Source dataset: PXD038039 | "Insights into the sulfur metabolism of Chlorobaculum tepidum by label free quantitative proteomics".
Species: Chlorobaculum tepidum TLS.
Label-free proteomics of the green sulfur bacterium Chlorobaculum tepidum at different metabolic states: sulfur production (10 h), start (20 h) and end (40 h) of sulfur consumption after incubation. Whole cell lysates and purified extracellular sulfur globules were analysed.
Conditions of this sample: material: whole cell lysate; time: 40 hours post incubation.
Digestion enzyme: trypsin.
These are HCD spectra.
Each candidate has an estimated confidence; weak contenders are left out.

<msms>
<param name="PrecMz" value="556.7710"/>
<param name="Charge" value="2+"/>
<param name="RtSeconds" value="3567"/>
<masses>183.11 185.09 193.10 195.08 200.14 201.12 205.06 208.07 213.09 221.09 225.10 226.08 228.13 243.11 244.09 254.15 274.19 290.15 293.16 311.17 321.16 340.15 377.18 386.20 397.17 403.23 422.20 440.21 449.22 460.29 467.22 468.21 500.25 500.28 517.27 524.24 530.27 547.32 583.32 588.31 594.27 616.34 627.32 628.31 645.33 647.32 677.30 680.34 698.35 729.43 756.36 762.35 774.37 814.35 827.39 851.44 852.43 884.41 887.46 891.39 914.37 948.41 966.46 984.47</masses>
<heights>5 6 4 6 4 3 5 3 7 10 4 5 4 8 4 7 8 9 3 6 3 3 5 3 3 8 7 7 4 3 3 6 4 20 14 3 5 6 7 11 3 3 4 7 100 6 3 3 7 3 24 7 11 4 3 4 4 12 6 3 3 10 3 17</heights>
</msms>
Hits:
* GAN[Ammonia-loss]LEGANLDR	fair
Neutral mass: 1111.527 Da
Marked peaks: 200.14 [internal NL-CO] | 208.07 [b3-H2O] | 226.08 [b3] | 228.13 [internal NL] | 243.11 [internal GAN] | 290.15 [y2] | 321.16 [b4-H2O] | 340.15 [internal N[Ammonia-loss]LE] | 386.20 [y3-NH3] | 397.17 [internal N[Ammonia-loss]LEG] | 403.23 [y3] | 440.21 [a5] | 468.21 [b5] | 500.25 [y4-NH3] | 517.27 [y4] | 588.31 [y5] | 627.32 [y6-H2O] | 628.31 [y6-NH3] | 645.33 [y6] | 756.36 [y7-H2O] | 774.37 [y7] | 887.46 [y8] | 966.46 [y9-H2O] | 984.47 [y9]